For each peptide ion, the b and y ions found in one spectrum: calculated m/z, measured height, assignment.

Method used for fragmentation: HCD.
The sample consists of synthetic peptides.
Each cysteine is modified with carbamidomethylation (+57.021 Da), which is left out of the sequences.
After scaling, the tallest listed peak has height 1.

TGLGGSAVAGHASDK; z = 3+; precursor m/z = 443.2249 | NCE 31
(147.113 0.12) [y1]
(159.076 0.46) [b2]
(262.140 0.05) [y2]
(272.160 0.09) [b3]
(279.138 0.04) [y5^2+]
(307.648 0.04) [y6^2+]
(329.182 0.03) [b4]
(343.167 0.11) [y7^2+]
(349.172 0.10) [y3]
(386.203 0.05) [b5]
(392.701 0.14) [y8^2+]
(420.209 0.18) [y4]
(428.220 0.12) [y9^2+]
(471.736 0.12) [y10^2+]
(500.246 0.21) [y11^2+]
(528.757 0.75) [y12^2+]
(544.273 0.02) [b7]
(557.268 0.11) [y5]
(585.299 0.11) [y13^2+]
(613.810 0.08) [y14^2+]
(614.289 0.52) [y6]
(643.341 0.01) [b8]
(685.326 1.00) [y7]
(784.395 0.38) [y8]
(855.432 0.14) [y9]
(942.464 0.05) [y10]
(999.485 0.04) [y11]
(1056.507 0.11) [y12]

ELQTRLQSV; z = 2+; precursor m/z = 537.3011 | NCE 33
(118.086 0.23) [y1]
(205.118 0.53) [y2]
(243.134 0.11) [b2]
(333.177 0.03) [y3]
(602.362 0.18) [y5]
(628.341 0.15) [b5]
(703.410 0.80) [y6]
(741.425 0.10) [b6]
(831.468 1.00) [y7]
(869.484 0.27) [b7]
(944.552 0.04) [y8]
(956.516 0.04) [b8]

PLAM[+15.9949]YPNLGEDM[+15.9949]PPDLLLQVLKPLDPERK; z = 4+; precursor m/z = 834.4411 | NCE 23
(147.113 0.05) [y1]
(211.144 0.06) [b2]
(427.740 0.03) [y7^2+]
(429.217 0.07) [b4]
(529.309 0.14) [y4]
(592.280 0.29) [b5]
(657.726 0.96) [y17^3+]
(706.738 0.12) [y18^3+]
(745.080 0.13) [y19^3+]
(788.094 0.05) [y20^3+]
(803.376 0.21) [b7]
(807.102 0.09) [y21^3+]
(854.473 0.08) [y7]
(889.033 0.03) [y15^2+]
(915.161 0.08) [y24^3+]
(916.460 0.23) [b8]
(937.559 0.30) [y16^2+]
(973.481 0.08) [b9]
(986.086 1.00) [y17^2+]
(1059.603 0.11) [y18^2+]
(1102.524 0.11) [b10]
(1117.117 0.11) [y19^2+]
(1210.149 0.06) [y21^2+]
(1217.551 0.10) [b11]
(1364.586 0.09) [b12]

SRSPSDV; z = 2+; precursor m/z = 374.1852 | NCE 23
(118.086 0.29) [y1]
(233.113 0.17) [y2]
(244.140 0.09) [b2]
(258.132 0.02) [b5^2+]
(315.646 0.03) [b6^2+]
(331.172 0.07) [b3]
(428.225 0.01) [b4]
(504.230 0.01) [y5]
(515.257 0.30) [b5]
(630.284 1.00) [b6]

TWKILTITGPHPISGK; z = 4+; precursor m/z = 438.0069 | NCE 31
(147.113 0.16) [y1]
(204.134 0.12) [y2]
(251.155 0.14) [y5^2+]
(288.134 0.20) [b2]
(291.166 0.33) [y3]
(319.685 0.17) [y6^2+]
(368.211 0.27) [y7^2+]
(372.226 0.02) [b6^2+]
(396.722 0.42) [y8^2+]
(404.250 0.07) [y4]
(416.229 0.07) [b3]
(447.246 1.00) [y9^2+]
(487.964 0.02) [y14^3+]
(501.303 0.89) [y5]
(503.788 0.19) [y10^2+]
(529.313 0.26) [b4]
(534.972 0.02) [b15^3+]
(554.311 0.12) [y11^2+]
(610.854 0.08) [y12^2+]
(638.362 0.12) [y6]
(642.397 0.07) [b5]
(667.396 0.04) [y13^2+]
(735.415 0.17) [y7]
(743.445 0.18) [b6]
(792.436 0.23) [y8]
(893.484 0.36) [y9]
(1006.568 0.04) [y10]
(1107.616 0.02) [y11]
(1220.700 0.01) [y12]

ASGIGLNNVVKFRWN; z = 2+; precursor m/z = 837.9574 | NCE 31
(133.061 0.05) [y1]
(216.098 0.09) [b3]
(319.140 0.09) [y2]
(329.182 0.18) [b4]
(386.203 0.18) [b5]
(475.241 0.47) [y3]
(499.287 0.20) [b6]
(588.817 0.22) [y9^2+]
(613.330 0.05) [b7]
(622.310 0.68) [y4]
(645.359 0.20) [y10^2+]
(673.870 0.66) [y11^2+]
(678.891 0.41) [b13^2+]
(727.373 0.11) [b8]
(730.412 0.31) [y12^2+]
(750.405 1.00) [y5]
(758.923 0.54) [y13^2+]
(771.931 0.28) [b14^2+]
(802.439 0.21) [y14^2+]
(826.442 0.25) [b9]
(849.473 0.88) [y6]
(925.510 0.10) [b10]
(948.541 0.31) [y7]
(1062.584 0.38) [y8]
(1176.627 0.67) [y9]
(1200.674 0.12) [b12]
(1289.711 0.12) [y10]
(1346.733 0.72) [y11]

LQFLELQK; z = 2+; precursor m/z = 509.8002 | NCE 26
(147.113 0.03) [y1]
(242.150 0.48) [b2]
(259.153 0.01) [y4^2+]
(275.171 0.04) [y2]
(315.695 0.01) [y5^2+]
(388.255 0.07) [y3]
(389.218 0.06) [b3]
(453.258 0.04) [y7^2+]
(502.302 0.01) [b4]
(517.298 0.09) [y4]
(630.382 0.15) [y5]
(744.429 0.01) [b6]
(777.451 1.00) [y6]
(872.488 0.01) [b7]
(905.509 0.07) [y7]

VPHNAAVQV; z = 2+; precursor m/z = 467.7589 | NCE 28
(118.086 0.19) [y1]
(197.128 0.01) [b2]
(246.145 0.15) [y2]
(260.137 0.02) [b5^2+]
(295.656 0.14) [b6^2+]
(334.187 0.04) [b3]
(345.190 0.08) [b7^2+]
(409.219 0.04) [b8^2+]
(448.230 0.04) [b4]
(519.267 0.08) [b5]
(590.305 1.00) [b6]
(689.373 0.67) [b7]
(817.432 0.21) [b8]
(835.442 0.01) [y8]

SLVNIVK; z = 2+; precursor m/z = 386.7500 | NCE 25
(147.113 0.05) [y1]
(201.123 0.26) [b2]
(246.181 0.08) [y2]
(286.692 0.01) [y5^2+]
(300.192 0.01) [b3]
(343.234 0.03) [y6^2+]
(359.265 0.03) [y3]
(414.235 0.01) [b4]
(473.308 0.17) [y4]
(527.319 0.01) [b5]
(572.377 1.00) [y5]
(626.387 0.01) [b6]
(685.461 0.04) [y6]

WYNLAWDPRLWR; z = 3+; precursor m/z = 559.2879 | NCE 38
(175.119 0.05) [y1]
(315.695 0.01) [y4^2+]
(350.150 0.02) [b2]
(361.198 0.01) [y2]
(364.222 1.00) [y5^2+]
(421.735 0.01) [y6^2+]
(464.193 0.01) [b3]
(474.282 0.03) [y3]
(514.775 0.01) [y7^2+]
(550.293 0.02) [y8^2+]
(577.277 0.01) [b4]
(606.835 0.02) [y9^2+]
(630.383 0.01) [y4]
(648.314 0.01) [b5]
(663.857 0.06) [y10^2+]
(727.436 0.05) [y5]
(745.389 0.03) [y11^2+]
(842.463 0.01) [y6]
(1028.542 0.01) [y7]
(1099.580 0.01) [y8]

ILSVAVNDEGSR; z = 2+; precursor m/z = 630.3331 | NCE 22
(175.119 0.02) [y1]
(227.175 0.83) [b2]
(262.151 0.02) [y2]
(314.207 0.27) [b3]
(319.172 0.07) [y3]
(388.680 0.01) [y7^2+]
(413.276 0.11) [b4]
(424.199 0.04) [y8^2+]
(448.215 0.07) [y4]
(473.733 0.05) [y9^2+]
(484.313 0.20) [b5]
(517.249 0.34) [y10^2+]
(563.242 0.09) [y5]
(573.791 0.14) [y11^2+]
(583.381 0.11) [b6]
(677.285 0.50) [y6]
(697.424 0.02) [b7]
(776.353 0.55) [y7]
(812.451 0.02) [b8]
(847.390 0.81) [y8]
(941.494 0.01) [b9]
(946.459 0.19) [y9]
(998.515 0.01) [b10]
(1033.491 1.00) [y10]
(1085.547 0.01) [b11]
(1146.575 0.04) [y11]

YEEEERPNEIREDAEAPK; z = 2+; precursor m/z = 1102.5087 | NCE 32
(244.166 1.00) [y2]
(293.113 0.19) [b2]
(315.203 0.33) [y3]
(422.156 0.19) [b3]
(515.282 0.73) [y5]
(762.892 0.34) [y13^2+]
(827.413 0.44) [y14^2+]
(836.342 0.58) [b6]
(845.371 0.82) [b13^2+]
(891.935 0.17) [y15^2+]
(945.411 0.47) [b15^2+]
(956.456 0.23) [y16^2+]
(980.930 0.14) [b16^2+]
(1028.537 0.42) [y9]
(1047.438 0.15) [b8]
(1176.480 0.42) [b9]
(1368.675 0.23) [y12]